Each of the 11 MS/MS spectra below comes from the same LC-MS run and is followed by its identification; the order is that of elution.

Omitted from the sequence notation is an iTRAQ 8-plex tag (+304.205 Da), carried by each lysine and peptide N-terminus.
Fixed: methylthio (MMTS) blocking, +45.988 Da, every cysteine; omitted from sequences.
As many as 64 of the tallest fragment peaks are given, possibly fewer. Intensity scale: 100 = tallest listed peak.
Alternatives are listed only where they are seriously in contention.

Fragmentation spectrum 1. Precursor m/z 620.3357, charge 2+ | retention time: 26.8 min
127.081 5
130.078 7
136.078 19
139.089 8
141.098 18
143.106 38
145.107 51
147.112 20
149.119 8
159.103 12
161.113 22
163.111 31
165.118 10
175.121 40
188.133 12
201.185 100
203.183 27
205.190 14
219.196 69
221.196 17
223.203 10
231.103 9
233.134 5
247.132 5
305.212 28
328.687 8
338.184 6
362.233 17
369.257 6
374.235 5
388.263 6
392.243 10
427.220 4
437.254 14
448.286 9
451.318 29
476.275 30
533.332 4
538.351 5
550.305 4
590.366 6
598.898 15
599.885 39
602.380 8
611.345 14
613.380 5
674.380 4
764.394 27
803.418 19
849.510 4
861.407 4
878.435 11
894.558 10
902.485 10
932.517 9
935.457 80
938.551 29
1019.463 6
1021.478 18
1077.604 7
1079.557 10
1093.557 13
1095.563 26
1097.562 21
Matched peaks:
mz,ion
175.121,y1 +R
338.184,y2 +Y
437.254,y3 +V
764.394,y6 +PTE
878.435,y7 +N
362.233,b1 +G
476.275,b2 +N
674.380,b4 +PT
803.418,b5 +E
902.485,b6 +V
861.407,y7-NH3
448.286,a2
136.078,Y immonium
305.212,whole tag
Suggested sequence: GNPTEVYR
Reliability: 0.99
Error: +0.5 ppm
Backbone bonds with an ion: 6 of 7
Measured neutral mass: 1238.657 Da

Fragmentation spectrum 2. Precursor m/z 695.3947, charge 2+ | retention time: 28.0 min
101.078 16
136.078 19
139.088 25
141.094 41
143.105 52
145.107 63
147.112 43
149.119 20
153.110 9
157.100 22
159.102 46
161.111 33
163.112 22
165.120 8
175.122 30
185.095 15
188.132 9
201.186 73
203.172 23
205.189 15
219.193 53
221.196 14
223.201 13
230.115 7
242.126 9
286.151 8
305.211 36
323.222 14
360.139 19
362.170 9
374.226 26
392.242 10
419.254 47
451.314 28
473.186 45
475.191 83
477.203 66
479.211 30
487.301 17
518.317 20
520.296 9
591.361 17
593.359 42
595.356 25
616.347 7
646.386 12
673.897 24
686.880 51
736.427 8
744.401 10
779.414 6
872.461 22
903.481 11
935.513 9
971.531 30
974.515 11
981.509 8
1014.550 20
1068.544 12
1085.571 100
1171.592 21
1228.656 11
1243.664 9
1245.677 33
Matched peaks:
mz,ion
175.122,y1 +R
487.301,y4 +AIQ
616.347,y5 +E
744.401,y6 +Q
872.461,y7 +Q
971.531,y8 +V
419.254,b1 +N
518.317,b2 +V
646.386,b3 +Q
903.481,b5 +QE
974.515,b6 +A
286.151,y2-NH3
686.880,p-NH3++
305.211,whole tag
Suggested sequence: NVQQEAIQR
Reliability: 0.99
Error: +5.0 ppm
Backbone bonds with an ion: 7 of 8
Measured neutral mass: 1388.775 Da

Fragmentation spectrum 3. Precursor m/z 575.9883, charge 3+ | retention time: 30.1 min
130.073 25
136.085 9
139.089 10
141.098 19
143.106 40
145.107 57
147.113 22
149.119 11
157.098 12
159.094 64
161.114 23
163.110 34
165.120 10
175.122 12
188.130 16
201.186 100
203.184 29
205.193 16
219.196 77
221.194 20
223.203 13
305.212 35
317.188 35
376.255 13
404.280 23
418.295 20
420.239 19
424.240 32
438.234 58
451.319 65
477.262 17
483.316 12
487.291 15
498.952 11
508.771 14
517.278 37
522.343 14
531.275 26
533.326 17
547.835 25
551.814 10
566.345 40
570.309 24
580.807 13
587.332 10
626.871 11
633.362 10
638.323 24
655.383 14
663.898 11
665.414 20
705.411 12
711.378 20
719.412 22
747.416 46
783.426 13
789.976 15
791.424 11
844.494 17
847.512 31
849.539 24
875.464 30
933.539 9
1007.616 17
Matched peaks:
mz,ion
451.319,y1 +K
566.345,y2 +D
665.414,y3 +V
633.362,b3 +RGD
317.188,b3++
875.464,b5 +NQ
438.234,b5++
531.275,b6++ +W
580.807,b7++ +V
638.323,b8++ +D
570.309,p-NH3+++
159.094,W immonium
305.212,whole tag
Suggested sequence: RGDNQWVDK
Reliability: 0.99
Error: +0.7 ppm
Backbone bonds with an ion: 5 of 8
Measured neutral mass: 1724.943 Da

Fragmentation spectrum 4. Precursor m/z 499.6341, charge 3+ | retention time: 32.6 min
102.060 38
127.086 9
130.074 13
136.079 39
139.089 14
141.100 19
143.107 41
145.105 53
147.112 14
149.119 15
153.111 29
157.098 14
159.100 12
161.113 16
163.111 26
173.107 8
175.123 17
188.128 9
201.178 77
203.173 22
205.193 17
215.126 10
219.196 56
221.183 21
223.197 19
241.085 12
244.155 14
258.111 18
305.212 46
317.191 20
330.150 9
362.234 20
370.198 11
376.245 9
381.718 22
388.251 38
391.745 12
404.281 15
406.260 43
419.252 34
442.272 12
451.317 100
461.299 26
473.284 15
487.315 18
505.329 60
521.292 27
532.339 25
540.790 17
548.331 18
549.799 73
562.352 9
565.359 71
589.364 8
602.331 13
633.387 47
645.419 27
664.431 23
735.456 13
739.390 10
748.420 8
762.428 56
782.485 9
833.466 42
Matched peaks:
mz,ion
451.317,y1 +K
565.359,y2 +N
664.431,y3 +V
406.260,b1 +T
505.329,b2 +V
633.387,b3 +Q
762.428,b4 +E
833.466,b5 +A
548.331,y2-NH3
487.315,b2-H2O
305.212,whole tag
Suggested sequence: TVQEAVNK
Reliability: 0.99
Error: -1.0 ppm
Backbone bonds with an ion: 7 of 7
Measured neutral mass: 1495.880 Da

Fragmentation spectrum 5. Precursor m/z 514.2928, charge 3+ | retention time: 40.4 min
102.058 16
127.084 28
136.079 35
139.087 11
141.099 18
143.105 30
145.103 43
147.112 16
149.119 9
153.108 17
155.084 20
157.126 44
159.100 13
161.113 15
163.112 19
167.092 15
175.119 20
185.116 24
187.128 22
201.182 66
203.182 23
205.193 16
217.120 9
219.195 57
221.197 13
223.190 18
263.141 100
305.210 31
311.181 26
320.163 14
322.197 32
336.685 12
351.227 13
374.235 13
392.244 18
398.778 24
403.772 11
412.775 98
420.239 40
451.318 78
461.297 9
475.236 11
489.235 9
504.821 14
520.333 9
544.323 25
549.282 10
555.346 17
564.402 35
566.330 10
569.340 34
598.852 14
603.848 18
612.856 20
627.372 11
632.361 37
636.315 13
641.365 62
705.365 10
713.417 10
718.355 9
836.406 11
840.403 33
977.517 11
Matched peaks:
mz,ion
451.318,y1 +K
564.402,y2 +L
420.239,b1 +D
549.282,b2 +E
636.315,b3 +S
840.403,b5 +FG
489.235,b6++ +H
392.244,a1
305.210,whole tag
Suggested sequence: DESFGHLK
Reliability: 0.99
Error: +3.8 ppm
Backbone bonds with an ion: 6 of 7
Measured neutral mass: 1539.857 Da

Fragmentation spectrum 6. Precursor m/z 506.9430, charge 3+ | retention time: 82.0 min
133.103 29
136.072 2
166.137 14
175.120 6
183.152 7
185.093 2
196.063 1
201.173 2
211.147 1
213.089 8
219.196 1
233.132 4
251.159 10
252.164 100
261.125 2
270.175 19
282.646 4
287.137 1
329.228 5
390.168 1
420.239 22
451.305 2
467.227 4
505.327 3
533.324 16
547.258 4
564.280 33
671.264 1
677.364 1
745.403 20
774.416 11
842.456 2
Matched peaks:
mz,ion
175.120,y1 +R
467.227,y3 +YE
564.280,y4 +P
282.646,y4++
677.364,y5 +I
774.416,y6 +P
420.239,b1 +D
533.324,b2 +L
745.403,b4 +PD
842.456,b5 +P
287.137,y2-NH3
547.258,y4-NH3
505.327,a2
390.168,internal PYE
Suggested sequence: DLPDPIPYER
Reliability: 0.99
Error: +2.6 ppm
Backbone bonds with an ion: 7 of 9
Measured neutral mass: 1517.807 Da

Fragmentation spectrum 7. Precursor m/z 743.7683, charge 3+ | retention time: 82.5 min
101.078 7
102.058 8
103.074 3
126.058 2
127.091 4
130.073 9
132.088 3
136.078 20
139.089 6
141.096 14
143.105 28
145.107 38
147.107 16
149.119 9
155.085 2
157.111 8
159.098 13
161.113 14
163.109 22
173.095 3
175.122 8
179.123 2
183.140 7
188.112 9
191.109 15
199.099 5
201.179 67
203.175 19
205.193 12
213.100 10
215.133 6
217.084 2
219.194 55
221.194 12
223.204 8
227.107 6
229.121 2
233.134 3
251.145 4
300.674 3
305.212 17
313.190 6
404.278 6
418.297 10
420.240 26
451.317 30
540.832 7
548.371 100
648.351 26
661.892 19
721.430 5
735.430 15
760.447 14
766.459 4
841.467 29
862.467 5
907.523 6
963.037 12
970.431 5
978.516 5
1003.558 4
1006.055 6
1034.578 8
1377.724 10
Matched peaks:
mz,ion
451.317,y1 +K
548.371,y2 +P
760.447,y4 +PD
907.523,y5 +F
420.240,b1 +D
648.351,b3 +LD
540.832,b4++ +K
661.892,b6++ +IE
735.430,b7++ +F
841.467,b9++ +PD
305.212,whole tag
Suggested sequence: DLDKIEFPDPK
Reliability: 0.99
Error: +0.5 ppm
Backbone bonds with an ion: 7 of 10
Measured neutral mass: 2228.283 Da

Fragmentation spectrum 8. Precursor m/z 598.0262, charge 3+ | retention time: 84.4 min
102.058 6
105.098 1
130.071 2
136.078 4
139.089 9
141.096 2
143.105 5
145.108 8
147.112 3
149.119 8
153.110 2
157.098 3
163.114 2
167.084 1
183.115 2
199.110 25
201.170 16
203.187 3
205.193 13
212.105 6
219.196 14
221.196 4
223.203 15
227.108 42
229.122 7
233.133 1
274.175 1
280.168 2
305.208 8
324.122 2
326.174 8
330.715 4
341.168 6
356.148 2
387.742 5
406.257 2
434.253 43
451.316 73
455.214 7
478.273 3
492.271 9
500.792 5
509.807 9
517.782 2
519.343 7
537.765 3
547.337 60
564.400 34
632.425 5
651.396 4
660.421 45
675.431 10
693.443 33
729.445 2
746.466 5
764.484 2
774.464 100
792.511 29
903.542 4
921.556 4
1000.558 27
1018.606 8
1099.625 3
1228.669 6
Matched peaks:
mz,ion
451.316,y1 +K
564.400,y2 +I
693.443,y3 +E
792.511,y4 +V
921.556,y5 +E
1018.606,y6 +P
509.807,y6++
434.253,b1 +E
547.337,b2 +L
660.421,b3 +I
774.464,b4 +N
1000.558,b6 +PE
1099.625,b7 +V
1228.669,b8 +E
675.431,y3-H2O
903.542,y5-H2O
406.257,a1
519.343,a2
632.425,a3
746.466,a4
455.214,internal PEVE
Suggested sequence: ELINPEVEIK
Reliability: 0.99
Error: -2.0 ppm
Backbone bonds with an ion: 9 of 9
Measured neutral mass: 1791.057 Da

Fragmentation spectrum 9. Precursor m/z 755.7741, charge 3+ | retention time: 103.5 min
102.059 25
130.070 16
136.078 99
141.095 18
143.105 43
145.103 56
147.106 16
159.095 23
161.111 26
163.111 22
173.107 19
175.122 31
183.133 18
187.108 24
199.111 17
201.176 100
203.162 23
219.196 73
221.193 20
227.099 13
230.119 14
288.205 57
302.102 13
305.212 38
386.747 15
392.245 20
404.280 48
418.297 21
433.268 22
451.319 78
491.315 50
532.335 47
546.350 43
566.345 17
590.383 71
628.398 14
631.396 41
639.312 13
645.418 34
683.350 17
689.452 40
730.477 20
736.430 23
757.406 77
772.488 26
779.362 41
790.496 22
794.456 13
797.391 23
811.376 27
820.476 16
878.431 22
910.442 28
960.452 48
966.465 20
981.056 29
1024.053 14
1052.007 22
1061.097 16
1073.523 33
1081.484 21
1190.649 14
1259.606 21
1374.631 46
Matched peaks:
mz,ion
451.319,y1 +K
566.345,y2 +D
794.456,y4 +VE
418.297,b1 +L
628.398,b5++
736.430,b7++ +SE
136.078,Y immonium
305.212,whole tag
Suggested sequence: LKELYSEVEDK
Reliability: 0.90
Error: -1.2 ppm
Backbone bonds with an ion: 5 of 10
Measured neutral mass: 2264.300 Da

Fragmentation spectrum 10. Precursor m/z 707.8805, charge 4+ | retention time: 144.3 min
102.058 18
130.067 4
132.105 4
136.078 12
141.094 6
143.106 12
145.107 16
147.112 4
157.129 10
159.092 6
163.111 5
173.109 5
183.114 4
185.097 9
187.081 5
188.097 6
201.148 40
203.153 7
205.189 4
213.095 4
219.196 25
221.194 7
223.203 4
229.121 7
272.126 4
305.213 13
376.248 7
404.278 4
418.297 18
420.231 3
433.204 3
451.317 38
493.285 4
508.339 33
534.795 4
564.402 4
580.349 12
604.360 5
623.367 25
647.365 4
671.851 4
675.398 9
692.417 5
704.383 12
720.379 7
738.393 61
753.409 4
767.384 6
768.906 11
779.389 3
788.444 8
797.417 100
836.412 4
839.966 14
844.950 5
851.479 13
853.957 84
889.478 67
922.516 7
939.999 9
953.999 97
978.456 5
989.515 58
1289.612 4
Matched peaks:
mz,ion
451.317,y1 +K
508.339,y2 +G
623.367,y3 +D
738.393,y4 +D
851.479,y5 +I
922.516,y6 +A
418.297,b1 +L
534.795,b6++
704.383,b9++ +PLE
768.906,b10++ +E
797.417,b11++ +G
853.957,b12++ +L
889.478,b13++ +A
953.999,b14++ +E
989.515,b15++ +A
720.379,y4-H2O
767.384,y12-NH3++
844.950,b12-H2O++
229.121,internal ID
272.126,internal AEA
136.078,Y immonium
305.213,whole tag
Suggested sequence: LYMEARPLEEGLAEAIDDGK
Reliability: 0.99
Error: +1.5 ppm
Backbone bonds with an ion: 13 of 19
Measured neutral mass: 2827.493 Da

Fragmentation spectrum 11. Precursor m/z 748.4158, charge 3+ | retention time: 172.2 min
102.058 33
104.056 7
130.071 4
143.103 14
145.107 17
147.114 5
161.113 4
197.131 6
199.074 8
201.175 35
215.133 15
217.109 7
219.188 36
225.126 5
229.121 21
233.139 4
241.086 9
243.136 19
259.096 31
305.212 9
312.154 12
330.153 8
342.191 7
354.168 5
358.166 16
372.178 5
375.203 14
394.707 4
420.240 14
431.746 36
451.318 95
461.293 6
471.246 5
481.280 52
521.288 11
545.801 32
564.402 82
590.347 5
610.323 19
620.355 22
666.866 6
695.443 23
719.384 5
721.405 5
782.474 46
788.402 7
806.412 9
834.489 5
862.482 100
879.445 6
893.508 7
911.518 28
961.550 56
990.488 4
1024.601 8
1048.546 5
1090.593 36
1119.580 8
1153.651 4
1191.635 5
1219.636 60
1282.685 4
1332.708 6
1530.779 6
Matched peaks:
mz,ion
451.318,y1 +K
564.402,y2 +I
695.443,y3 +M
782.474,y4 +S
911.518,y5 +E
1024.601,y6 +L
1153.651,y7 +E
1282.685,y8 +E
420.240,b1 +D
521.288,b2 +T
620.355,b3 +V
862.482,b5 +EI
961.550,b6 +V
1090.593,b7 +E
1219.636,b8 +E
893.508,y5-H2O
1530.779,b11-H2O
834.489,a5
1191.635,a8
229.121,internal VE
243.136,internal EI
354.168,internal EEL-H2O
372.178,internal EEL
471.246,internal EIVE
305.212,whole tag
Suggested sequence: DTVEIVEELESMIK
Reliability: 0.99
Error: +1.2 ppm
Backbone bonds with an ion: 12 of 13
Measured neutral mass: 2242.226 Da

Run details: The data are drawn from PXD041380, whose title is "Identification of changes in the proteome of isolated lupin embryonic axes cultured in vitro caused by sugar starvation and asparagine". Species listed for the study: Lupinus albus and Lupinus mutabilis. Digestion of the proteins employed trypsin. Which instrument? Q Exactive.